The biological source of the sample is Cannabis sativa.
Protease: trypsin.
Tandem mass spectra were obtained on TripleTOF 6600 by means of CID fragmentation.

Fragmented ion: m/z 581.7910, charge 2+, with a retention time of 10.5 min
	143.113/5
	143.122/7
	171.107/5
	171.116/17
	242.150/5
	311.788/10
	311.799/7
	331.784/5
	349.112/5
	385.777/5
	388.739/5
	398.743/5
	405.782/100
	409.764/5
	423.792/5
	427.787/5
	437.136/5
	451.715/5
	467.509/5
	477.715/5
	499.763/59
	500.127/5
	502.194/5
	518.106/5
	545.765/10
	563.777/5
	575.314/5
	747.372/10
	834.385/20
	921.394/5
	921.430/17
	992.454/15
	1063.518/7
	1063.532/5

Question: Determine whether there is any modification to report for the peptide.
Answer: No, nothing to report.

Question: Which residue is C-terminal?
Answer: K = lysine.

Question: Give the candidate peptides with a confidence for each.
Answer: VAASSGDSGANVK
Assignment confidence: 0.99

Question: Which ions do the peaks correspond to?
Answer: 171.12 = b2, 242.15 = b3, 575.31 = y6, 747.37 = y8, 834.39 = y9, 921.43 = y10, 992.45 = y11, 1063.52 = y12

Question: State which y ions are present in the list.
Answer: y6, y8, y9, y10, y11 and y12.